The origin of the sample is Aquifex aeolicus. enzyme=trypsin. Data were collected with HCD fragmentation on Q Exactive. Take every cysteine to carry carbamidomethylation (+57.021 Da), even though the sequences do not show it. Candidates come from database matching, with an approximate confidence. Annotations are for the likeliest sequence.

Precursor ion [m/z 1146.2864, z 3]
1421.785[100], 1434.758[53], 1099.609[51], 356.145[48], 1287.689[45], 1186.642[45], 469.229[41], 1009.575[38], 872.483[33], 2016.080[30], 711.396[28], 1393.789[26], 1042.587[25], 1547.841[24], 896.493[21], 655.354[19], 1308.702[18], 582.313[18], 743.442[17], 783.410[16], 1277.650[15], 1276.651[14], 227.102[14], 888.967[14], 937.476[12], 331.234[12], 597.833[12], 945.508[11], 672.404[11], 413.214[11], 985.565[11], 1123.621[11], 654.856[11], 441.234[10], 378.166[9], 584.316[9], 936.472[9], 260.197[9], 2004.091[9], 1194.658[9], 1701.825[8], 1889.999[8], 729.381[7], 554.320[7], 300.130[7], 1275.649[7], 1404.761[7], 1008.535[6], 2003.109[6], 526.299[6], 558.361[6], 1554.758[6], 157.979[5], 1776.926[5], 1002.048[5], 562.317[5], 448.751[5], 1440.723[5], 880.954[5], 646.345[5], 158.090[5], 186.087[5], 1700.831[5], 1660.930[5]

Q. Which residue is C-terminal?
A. Lysine, written K.

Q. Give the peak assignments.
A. b13+ (1421.79), y14+ (1434.76), y11+ (1099.61), internal-PEE (356.15), y13+ (1287.69), y12+ (1186.64), internal-IPEE (469.23), b9+ (1009.58), y8+ (872.48), y19+ (2016.08), b13++ (711.40), a13+ (1393.79), y10+ (1042.59), y15+ (1547.84), b8+ (896.49), b6+ (655.35), b12+ (1308.70), internal-PEEII (582.31), y7+ (743.44), b7+ (783.41), internal-PE (227.10), b16++ (888.97), y3+ (331.23), b11++ (597.83), b17++ (945.51), y6+ (672.40), internal-INAN (413.21), y9+ (985.57), b10+ (1123.62), b12++ (654.86), b5+ (584.32), y2+ (260.20), b11+ (1194.66), b17+ (1890.00), internal-PEEIIF (729.38), internal-NAN (300.13), b13-NH3+ (1404.76), y19++ (1008.54), y5+ (558.36), b16+ (1776.93), b18++ (1002.05), b10++ (562.32), b8++ (448.75), b12-NH3++ (646.35), internal-NA (186.09), y16+ (1660.93)

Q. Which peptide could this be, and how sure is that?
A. AREQVAQLINANIPEEIIFTSGGIEANNLAIK, 0.99

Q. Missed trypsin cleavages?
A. Missed cleavage count: 1; located after R2.

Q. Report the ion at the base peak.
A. m/z 1421.785 corresponds to b13+, i.e. the first 13 residues (AREQVAQLINANI), charge 1+.

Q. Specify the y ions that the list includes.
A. y2, y3, y5, y6, y7, y8, y9, y10, y11, y12, y13, y14, y15, y16 and y19.